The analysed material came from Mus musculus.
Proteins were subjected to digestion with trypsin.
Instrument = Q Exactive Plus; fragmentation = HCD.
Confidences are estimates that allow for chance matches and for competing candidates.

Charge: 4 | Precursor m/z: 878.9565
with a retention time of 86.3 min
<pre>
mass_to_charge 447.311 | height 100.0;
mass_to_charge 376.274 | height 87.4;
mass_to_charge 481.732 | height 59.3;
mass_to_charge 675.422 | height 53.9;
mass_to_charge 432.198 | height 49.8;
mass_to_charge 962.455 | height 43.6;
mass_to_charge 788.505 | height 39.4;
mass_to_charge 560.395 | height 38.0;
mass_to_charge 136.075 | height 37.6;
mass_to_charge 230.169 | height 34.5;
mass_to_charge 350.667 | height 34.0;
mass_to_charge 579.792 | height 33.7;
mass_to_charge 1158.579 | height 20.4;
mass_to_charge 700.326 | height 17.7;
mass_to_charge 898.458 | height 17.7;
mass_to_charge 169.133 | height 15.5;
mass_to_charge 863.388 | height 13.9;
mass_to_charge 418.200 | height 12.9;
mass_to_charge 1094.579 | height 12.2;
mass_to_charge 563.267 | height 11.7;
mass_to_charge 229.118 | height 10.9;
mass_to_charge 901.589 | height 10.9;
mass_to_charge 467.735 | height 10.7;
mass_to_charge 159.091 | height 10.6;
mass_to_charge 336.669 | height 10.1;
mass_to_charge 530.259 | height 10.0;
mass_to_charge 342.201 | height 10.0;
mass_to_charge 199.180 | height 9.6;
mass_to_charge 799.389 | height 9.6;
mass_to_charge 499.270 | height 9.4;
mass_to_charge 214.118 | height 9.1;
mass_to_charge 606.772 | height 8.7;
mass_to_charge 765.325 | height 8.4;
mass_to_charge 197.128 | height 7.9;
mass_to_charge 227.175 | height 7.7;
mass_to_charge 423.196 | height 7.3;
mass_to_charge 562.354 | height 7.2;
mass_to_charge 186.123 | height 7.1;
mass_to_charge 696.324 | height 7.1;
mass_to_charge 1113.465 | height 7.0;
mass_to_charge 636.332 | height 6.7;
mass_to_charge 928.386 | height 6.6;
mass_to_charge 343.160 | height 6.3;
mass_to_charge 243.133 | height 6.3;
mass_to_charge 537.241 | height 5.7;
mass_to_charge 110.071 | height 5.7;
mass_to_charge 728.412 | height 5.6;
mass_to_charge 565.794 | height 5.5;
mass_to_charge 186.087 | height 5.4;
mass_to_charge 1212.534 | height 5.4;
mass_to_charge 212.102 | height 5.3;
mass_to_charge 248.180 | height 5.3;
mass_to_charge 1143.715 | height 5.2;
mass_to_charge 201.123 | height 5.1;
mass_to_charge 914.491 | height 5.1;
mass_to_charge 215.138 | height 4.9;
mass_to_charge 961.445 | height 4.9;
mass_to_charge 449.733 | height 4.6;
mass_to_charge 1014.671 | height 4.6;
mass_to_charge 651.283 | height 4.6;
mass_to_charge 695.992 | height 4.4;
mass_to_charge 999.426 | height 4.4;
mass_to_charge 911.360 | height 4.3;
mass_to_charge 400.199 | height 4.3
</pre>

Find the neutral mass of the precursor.
The m/z less the proton mass (1.00728), all multiplied by 4, is 3511.797 Da.

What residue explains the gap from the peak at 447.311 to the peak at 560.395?
The interval measures 113.084 and matches leucine or isoleucine (L/I), residue mass 113.084.

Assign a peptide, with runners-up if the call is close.
[+229.1629]-M[+15.9949]ADHYVPVPGGPNNNNYANVELILDIAK[+229.1629] - high

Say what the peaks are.
  110.071 Imm-H
  136.075 Imm-Y
  169.133 internal VP-CO
  186.087 internal AN
  186.123 internal NV-CO
  197.128 internal VP
  199.180 internal LI-CO
  201.123 internal VE-CO
  212.102 internal PN
  214.118 internal NV
  215.138 internal EL-CO
  227.175 internal LI
  229.118 internal VE
  230.169 tag ion
  243.133 internal EL
  342.201 internal VEL
  343.160 internal NVE
  350.667 b(4)^2
  376.274 y(1)
  400.199 internal HYV
  423.196 b(5)-H2O^2
  432.198 b(5)^2
  447.311 y(2)
  481.732 b(6)^2
  499.270 b(3)-CH4SO
  530.259 b(7)^2
  537.241 internal PGGPNN
  560.395 y(3)
  563.267 b(3)
  579.792 b(8)^2
  636.332 b(4)-CH4SO
  675.422 y(4)
  700.326 b(4)
  788.505 y(5)
  799.389 b(5)-CH4SO
  863.388 b(5)
  898.458 b(6)-CH4SO
  901.589 y(6)
  962.455 b(6)
  1014.671 y(7)
  1094.579 b(8)-CH4SO
  1143.715 y(8)
  1158.579 b(8)